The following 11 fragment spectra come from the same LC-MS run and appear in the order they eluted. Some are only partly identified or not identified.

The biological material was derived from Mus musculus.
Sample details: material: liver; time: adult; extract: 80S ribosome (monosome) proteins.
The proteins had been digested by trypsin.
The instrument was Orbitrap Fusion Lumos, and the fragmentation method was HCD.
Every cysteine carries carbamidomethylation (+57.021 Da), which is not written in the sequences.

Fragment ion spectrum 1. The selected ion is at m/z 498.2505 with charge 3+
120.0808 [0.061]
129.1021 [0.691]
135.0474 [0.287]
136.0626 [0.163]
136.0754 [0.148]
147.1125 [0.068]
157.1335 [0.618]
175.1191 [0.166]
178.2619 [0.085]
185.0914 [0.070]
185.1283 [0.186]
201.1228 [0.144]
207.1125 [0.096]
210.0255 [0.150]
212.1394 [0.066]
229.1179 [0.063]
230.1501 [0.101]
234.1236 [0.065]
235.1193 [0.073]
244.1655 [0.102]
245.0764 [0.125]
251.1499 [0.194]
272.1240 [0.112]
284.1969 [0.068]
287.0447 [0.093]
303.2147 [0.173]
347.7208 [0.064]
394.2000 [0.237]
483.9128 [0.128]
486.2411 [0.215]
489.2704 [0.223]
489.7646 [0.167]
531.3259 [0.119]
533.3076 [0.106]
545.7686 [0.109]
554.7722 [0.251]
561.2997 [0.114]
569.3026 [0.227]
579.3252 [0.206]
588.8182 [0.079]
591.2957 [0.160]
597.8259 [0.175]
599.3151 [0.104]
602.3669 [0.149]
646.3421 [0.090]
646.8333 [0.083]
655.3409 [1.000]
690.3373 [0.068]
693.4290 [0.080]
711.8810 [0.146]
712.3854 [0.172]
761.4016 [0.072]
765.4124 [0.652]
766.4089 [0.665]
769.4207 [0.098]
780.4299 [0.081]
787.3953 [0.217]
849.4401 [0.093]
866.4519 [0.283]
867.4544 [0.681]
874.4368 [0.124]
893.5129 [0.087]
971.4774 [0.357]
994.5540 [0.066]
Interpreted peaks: {"y_1 +R": 175.1191, "y_2 +K": 303.2147, "y_4 +EE": 561.2997, "y_5 +E": 690.3373, "y_6 +P": 787.3953, "y_6^2": 394.2000, "y_8 +PS": 971.4774, "y_8^2": 486.2411, "y_9^2 +H": 554.7722, "b_2 +[Carbamyl]-DL": 272.1240, "y_9-18^2": 545.7686}
Likeliest peptide: [Carbamyl]-DLLHPSPEEEKR
Chance of being right: 0.70
Runners-up: something else 0.30

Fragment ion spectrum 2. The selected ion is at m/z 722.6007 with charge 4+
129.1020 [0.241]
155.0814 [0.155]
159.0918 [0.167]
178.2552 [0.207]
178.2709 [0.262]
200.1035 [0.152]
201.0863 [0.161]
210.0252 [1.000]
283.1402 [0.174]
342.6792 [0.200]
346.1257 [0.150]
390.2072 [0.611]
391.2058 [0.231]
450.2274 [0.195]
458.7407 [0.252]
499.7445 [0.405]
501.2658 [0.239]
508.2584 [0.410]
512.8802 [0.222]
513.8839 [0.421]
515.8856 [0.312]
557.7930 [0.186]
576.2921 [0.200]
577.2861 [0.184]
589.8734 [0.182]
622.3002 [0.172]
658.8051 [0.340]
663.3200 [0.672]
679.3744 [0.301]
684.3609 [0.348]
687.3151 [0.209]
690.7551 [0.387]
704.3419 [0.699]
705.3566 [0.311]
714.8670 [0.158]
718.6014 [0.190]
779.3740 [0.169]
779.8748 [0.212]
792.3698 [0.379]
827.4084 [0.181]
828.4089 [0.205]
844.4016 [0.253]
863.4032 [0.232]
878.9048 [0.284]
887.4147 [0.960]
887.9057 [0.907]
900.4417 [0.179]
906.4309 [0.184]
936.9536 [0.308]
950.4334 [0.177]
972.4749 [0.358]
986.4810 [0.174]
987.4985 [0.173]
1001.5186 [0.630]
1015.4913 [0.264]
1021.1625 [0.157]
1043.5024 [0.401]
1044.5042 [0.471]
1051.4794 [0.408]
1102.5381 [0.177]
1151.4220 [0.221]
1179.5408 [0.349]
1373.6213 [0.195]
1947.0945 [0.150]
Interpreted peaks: {"y_4": 390.2072, "y_5 +W": 576.2921, "y_6 +S": 663.3200, "y_7 +E": 792.3698, "y_8 +A": 863.4032, "y_9 +S": 950.4334, "y_10 +T": 1051.4794, "y_11 +Q": 1179.5408, "y_12^2 +H": 658.8051, "y_13 +G": 1373.6213, "y_13^2": 687.3151, "y_15^2 +LA": 779.3740, "y_17^2 +SE": 887.4147, "y_18^2 +V": 936.9536, "y_19^2 +A": 972.4749, "y_21^2 +PY": 1102.5381, "b_5": 684.3609, "b_5^2": 342.6792, "b_6^2 +P": 391.2058, "b_8 +YA": 1015.4913, "b_8^2": 508.2584, "b_9^2 +V": 557.7930, "y_17-17^2": 878.9048, "b_8-17^2": 499.7445, "int AE": 201.0863, "imm W": 159.0918, "y_15^2 isotope": 779.8748}
Likeliest peptide: [Carbamyl]-KNNRQPYAVSELAGHQTSAESWGTGR
Chance of being right: 0.60
Runners-up: something else 0.40

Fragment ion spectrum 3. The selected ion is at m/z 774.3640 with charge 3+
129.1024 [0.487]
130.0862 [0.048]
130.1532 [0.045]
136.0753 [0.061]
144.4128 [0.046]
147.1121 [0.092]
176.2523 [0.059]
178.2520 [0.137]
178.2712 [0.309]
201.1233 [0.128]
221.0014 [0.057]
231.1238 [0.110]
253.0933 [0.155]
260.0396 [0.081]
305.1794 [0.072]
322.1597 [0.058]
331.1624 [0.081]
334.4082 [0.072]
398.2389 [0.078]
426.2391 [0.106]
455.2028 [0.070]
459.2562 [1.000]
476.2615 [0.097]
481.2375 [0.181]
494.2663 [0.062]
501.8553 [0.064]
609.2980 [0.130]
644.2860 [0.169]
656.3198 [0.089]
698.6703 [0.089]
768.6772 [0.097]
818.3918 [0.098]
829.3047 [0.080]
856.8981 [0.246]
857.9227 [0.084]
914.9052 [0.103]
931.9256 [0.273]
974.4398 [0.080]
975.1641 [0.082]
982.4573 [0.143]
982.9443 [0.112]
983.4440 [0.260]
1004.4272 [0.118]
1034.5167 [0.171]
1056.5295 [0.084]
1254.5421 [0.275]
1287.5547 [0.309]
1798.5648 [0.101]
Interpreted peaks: {"y_1 +K": 147.1121, "y_3 +SA": 305.1794, "y_5 +PG": 459.2562, "y_10": 1004.4272, "y_12 +PW": 1287.5547, "y_12^2": 644.2860, "y_16^2": 856.8981, "y_18^2 +HD": 982.9443, "b_4": 494.2663, "b_5 +D": 609.2980, "b_9": 1034.5167, "b_16^2": 931.9256, "y_1-18": 129.1024, "y_1-17": 130.0862, "y_18-17^2": 974.4398, "b_4-18": 476.2615, "a_2": 201.1233, "p-17^3": 768.6772, "int HD": 253.0933, "imm Y": 136.0753, "y_18^2 isotope": 983.4440}
Likeliest peptide: DIKHDPSLQPWSASYDPGSAK plus a sodium ion in place of a proton (+21.982 Da), site not determined
Chance of being right: 0.40
Runners-up: something else 0.60

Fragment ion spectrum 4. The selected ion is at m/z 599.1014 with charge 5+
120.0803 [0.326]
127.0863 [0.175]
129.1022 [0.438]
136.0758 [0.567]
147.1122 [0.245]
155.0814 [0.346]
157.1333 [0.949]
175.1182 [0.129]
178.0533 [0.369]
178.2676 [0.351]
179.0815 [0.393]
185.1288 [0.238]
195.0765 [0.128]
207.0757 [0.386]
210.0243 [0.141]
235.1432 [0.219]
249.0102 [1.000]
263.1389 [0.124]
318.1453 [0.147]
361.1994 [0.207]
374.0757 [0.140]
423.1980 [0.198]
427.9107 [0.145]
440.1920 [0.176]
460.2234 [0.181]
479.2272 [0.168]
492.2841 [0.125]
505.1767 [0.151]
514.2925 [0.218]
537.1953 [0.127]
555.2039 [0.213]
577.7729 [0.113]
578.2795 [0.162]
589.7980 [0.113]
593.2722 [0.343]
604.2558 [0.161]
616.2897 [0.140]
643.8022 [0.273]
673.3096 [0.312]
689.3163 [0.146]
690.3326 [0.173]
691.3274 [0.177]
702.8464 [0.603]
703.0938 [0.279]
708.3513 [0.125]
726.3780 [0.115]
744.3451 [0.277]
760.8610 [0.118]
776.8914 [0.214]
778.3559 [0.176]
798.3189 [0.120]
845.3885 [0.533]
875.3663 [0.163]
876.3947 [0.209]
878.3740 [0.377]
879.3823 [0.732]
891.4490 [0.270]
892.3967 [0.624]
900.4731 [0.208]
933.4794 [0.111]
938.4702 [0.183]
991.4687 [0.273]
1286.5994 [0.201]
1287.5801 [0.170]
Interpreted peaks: {"y_1 +K": 147.1122, "y_4 +ACT": 479.2272, "y_5 +H": 616.2897, "y_6 +G": 673.3096, "y_7 +A": 744.3451, "y_8 +T": 845.3885, "y_8^2": 423.1980, "y_12": 1286.5994, "y_12^2": 643.8022, "b_2 +AL": 185.1288, "y_1-18": 129.1022, "y_17-17^2": 891.4490, "a_2": 157.1333, "int N[Deamidated]DHH": 505.1767, "imm Y": 136.0758}
Likeliest peptide: ALN[Deamidated]DHHVYLEGTLLKPNMVTAGHACTK
Chance of being right: 0.45
Runners-up: ALNDHHVYLEGTLLKPN[Deamidated]MVTAGHACTK 0.15; something else 0.40

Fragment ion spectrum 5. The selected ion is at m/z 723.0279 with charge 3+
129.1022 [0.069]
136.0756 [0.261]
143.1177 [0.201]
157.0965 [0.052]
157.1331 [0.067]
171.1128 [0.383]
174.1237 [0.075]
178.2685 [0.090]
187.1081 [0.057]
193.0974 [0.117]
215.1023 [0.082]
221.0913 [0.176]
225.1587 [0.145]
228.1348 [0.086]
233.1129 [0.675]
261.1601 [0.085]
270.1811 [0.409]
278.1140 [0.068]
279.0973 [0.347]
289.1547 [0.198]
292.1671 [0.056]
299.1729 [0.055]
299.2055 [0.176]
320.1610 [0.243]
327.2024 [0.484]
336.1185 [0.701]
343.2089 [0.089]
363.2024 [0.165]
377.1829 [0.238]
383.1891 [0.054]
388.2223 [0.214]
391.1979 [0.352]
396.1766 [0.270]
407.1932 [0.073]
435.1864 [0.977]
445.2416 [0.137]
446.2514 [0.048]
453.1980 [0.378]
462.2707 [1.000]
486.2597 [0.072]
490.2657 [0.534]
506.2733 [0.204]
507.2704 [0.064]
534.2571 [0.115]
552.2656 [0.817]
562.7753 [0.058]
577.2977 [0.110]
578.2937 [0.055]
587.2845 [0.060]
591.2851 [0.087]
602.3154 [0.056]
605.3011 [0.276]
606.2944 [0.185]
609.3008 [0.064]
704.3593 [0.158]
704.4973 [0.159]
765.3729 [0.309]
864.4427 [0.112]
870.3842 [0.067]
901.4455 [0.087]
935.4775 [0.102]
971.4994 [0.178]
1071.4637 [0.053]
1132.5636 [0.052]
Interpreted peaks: {"y_3 +PAR": 343.2089, "y_4 +Y": 506.2733, "y_6 +CV": 765.3729, "y_6^2": 383.1891, "y_7 +V": 864.4427, "y_8 +A": 935.4775, "b_3 +ALN": 299.1729, "a_2": 157.1331, "imm Y": 136.0756}
Likeliest peptide: ALNMDDKGITTAAVCVYPAR as its M+1 isotope
Chance of being right: 0.75
Runners-up: something else 0.25

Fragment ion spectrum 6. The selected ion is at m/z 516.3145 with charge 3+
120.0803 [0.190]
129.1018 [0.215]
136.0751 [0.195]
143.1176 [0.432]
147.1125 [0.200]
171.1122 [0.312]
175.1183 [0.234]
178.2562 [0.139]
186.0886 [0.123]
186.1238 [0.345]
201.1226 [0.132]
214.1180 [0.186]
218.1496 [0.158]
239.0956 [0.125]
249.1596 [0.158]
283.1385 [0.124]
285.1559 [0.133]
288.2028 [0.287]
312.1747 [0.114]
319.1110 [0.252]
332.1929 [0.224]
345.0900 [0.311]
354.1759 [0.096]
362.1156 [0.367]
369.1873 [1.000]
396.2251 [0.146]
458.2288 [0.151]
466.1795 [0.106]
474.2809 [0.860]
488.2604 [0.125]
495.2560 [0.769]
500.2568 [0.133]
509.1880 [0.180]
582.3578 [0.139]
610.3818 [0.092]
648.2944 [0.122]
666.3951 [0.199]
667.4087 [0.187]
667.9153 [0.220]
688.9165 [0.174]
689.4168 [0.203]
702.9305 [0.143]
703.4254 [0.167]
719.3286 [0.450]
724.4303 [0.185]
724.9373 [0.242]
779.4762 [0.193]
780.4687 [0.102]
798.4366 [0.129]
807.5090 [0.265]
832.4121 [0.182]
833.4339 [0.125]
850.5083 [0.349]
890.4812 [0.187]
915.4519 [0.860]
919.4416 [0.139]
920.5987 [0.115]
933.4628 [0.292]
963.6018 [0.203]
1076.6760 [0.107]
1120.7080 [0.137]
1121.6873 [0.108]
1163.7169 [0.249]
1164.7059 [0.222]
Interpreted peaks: {"y_1 +K": 147.1125, "y_5": 666.3951, "y_6 +L": 779.4762, "y_7 +A": 850.5083, "y_8 +L": 963.6018, "y_9 +L": 1076.6760, "y_10 +S": 1163.7169, "y_10^2": 582.3578, "y_12^2 +NV": 688.9165, "y_13^2 +A": 724.4303, "b_2 +VA": 171.1122, "b_3 +N": 285.1559, "y_1-18": 129.1018, "a_2": 143.1176, "imm Y": 136.0751, "y_12^2 isotope": 689.4168, "y_13^2 isotope": 724.9373}
Likeliest peptide: VANVSLLALYKGK[Carbamyl]K
Chance of being right: 0.55
Runners-up: VANVSLLALYK[Carbamyl]GKK 0.35

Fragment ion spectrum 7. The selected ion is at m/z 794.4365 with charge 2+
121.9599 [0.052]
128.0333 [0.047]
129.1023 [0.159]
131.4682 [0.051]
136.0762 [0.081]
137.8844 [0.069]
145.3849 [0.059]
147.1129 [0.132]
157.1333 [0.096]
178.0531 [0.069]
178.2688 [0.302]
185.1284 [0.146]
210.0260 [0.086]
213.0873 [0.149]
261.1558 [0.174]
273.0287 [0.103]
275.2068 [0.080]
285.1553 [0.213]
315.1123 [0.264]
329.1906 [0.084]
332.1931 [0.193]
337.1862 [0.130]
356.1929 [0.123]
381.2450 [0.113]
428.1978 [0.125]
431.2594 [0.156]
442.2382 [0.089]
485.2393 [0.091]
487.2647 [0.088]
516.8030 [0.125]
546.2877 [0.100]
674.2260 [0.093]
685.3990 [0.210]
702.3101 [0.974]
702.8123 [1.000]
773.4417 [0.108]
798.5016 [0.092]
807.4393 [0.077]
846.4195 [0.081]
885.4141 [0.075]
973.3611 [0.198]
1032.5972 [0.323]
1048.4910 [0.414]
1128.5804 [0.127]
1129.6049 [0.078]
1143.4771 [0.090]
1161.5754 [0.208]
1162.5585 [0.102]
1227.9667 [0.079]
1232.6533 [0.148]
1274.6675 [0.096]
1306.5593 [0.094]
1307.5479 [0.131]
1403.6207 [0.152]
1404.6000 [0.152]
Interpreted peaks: {"y_3 +PGR": 329.1906, "y_5 +GT": 487.2647, "y_7 +VV": 685.3990, "y_10 +PHI": 1032.5972, "y_10^2": 516.8030, "y_12 +EA": 1232.6533, "b_2 +[Carbamyl]-LQ": 285.1553, "b_3 +A": 356.1929, "b_4 +E": 485.2393, "a_1": 129.1023}
Likeliest peptide: [Carbamyl]-LQAEAPHIVVGTPGR
Chance of being right: 0.85
Runners-up: something else 0.15

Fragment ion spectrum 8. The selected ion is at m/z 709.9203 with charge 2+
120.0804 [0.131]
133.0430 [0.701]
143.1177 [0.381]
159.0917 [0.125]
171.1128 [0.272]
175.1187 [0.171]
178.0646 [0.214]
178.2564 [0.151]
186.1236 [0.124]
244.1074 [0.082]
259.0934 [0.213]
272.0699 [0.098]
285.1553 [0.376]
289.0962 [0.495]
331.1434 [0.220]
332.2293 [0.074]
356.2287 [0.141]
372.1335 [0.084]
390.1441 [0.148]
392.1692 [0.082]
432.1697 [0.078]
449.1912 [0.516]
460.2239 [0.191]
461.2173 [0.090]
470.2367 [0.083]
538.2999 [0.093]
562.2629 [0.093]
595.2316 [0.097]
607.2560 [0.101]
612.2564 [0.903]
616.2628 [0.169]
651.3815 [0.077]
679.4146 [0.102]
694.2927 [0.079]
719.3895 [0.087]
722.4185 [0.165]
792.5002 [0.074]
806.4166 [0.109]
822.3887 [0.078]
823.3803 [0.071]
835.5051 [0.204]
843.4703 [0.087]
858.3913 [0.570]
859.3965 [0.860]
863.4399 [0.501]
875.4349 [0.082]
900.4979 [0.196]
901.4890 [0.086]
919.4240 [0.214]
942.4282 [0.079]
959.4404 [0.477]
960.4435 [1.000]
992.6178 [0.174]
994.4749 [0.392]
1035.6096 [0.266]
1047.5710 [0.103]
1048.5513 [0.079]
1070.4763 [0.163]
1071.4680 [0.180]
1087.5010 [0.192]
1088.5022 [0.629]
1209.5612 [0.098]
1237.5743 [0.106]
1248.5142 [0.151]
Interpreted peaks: {"y_4": 538.2999, "y_5 +L": 651.3815, "y_6 +A": 722.4185, "y_7 +L": 835.5051, "y_9 +SL": 1035.6096, "b_2 +VA": 171.1128, "b_3 +N": 285.1553, "y_2-18": 186.1236, "b_7-18": 679.4146, "a_2": 143.1177}
Likeliest peptide: VANVSLLALYK[Carbamyl]GK
Chance of being right: 0.35
Runners-up: VANVSLLALYKGK[Carbamyl] 0.05; something else 0.60

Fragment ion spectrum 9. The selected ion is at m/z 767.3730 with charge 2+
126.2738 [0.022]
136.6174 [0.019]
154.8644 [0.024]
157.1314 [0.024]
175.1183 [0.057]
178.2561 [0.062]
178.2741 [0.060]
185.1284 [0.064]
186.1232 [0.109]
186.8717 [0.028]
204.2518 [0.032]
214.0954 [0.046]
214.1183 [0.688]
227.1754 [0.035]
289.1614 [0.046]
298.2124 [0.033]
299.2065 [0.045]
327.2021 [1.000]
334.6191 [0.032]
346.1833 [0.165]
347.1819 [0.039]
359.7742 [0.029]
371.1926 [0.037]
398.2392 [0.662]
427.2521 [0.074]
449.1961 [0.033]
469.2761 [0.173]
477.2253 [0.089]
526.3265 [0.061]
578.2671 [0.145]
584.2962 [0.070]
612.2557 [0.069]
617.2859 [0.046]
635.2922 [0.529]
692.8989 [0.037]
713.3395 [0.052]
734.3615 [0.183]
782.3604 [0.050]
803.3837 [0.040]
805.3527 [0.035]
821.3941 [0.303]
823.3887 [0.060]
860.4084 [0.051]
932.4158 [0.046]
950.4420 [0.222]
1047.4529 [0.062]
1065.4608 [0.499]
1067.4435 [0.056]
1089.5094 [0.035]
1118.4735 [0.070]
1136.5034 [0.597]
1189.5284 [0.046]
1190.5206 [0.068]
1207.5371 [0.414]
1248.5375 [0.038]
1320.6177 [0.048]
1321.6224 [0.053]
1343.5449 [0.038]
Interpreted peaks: {"y_1 +R": 175.1183, "y_2 +N": 289.1614, "y_3 +G": 346.1833, "y_4 +M": 477.2253, "y_5 +T": 578.2671, "y_6 +G": 635.2922, "y_7 +V": 734.3615, "y_8 +S": 821.3941, "y_9 +E": 950.4420, "y_10 +D": 1065.4608, "y_11 +A": 1136.5034, "y_12 +A": 1207.5371, "y_13 +L": 1320.6177, "b_2 +[Carbamyl]-GI": 214.1183, "b_3 +L": 327.2021, "b_4 +A": 398.2392, "b_5 +A": 469.2761, "b_6 +D": 584.2962, "b_7 +E": 713.3395, "y_6-18": 617.2859, "y_8-18": 803.3837, "y_9-18": 932.4158, "y_10-18": 1047.4529, "y_12-18": 1189.5284, "y_12-17": 1190.5206, "b_8-18": 782.3604, "a_2": 186.1232, "a_3": 299.2065, "int LA-28": 157.1314, "int LA": 185.1284, "int IL": 227.1754, "int ILA": 298.2124, "int LAAD": 371.1926, "y_13 isotope": 1321.6224}
Likeliest peptide: [Carbamyl]-GILAADESVGTMGNR
Chance of being right: 0.90

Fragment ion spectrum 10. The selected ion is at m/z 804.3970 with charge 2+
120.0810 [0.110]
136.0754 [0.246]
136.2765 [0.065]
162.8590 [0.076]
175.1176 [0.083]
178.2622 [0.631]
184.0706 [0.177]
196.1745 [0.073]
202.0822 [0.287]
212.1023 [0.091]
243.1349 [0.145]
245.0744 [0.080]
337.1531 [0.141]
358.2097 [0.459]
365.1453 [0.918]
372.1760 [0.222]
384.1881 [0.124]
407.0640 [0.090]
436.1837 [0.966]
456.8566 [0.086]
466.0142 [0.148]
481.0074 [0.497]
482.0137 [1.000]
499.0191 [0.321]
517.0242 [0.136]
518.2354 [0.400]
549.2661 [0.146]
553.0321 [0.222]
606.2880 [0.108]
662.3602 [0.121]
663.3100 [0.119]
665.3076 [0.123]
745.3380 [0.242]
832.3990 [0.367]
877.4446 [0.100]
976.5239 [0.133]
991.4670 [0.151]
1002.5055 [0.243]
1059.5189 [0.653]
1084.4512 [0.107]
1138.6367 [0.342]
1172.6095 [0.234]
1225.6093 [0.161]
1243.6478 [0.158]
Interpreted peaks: {"y_3 +PNK": 358.2097, "y_4 +C": 518.2354, "y_8": 832.3990, "y_10 +GL": 1002.5055, "y_11 +G": 1059.5189, "y_12 +L": 1172.6095, "y_13 +A": 1243.6478, "b_2 +[Carbamyl]-SA": 202.0822, "b_3 +Y": 365.1453, "b_4 +A": 436.1837, "b_5 +L": 549.2661, "b_6 +G": 606.2880, "b_7 +G": 663.3100, "b_2-18": 184.0706, "a_3": 337.1531, "int PN": 212.1023, "imm Y": 136.0754}
Likeliest peptide: [Carbamyl]-SAYALGGLGSGICPNK
Chance of being right: 0.90

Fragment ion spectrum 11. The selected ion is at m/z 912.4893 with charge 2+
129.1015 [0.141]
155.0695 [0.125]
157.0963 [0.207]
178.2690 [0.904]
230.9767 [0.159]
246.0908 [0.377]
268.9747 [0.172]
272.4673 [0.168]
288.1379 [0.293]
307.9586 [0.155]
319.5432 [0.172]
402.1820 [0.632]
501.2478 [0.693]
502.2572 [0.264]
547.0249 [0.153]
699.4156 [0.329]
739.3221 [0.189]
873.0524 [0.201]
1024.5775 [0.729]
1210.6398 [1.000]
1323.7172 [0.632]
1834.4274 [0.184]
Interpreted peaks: {"y_6": 699.4156, "y_9 +PID": 1024.5775, "y_11 +GE": 1210.6398, "y_12 +I": 1323.7172, "b_1 +[Carbamyl]-I": 157.0963, "b_2 +M": 288.1379, "b_3 +N": 402.1820, "b_4 +V": 501.2478, "a_1": 129.1015, "int MN": 246.0908}
Likeliest peptide: [Carbamyl]-IMNVIGEPIDERGPIK
Chance of being right: 0.40
Runners-up: something else 0.60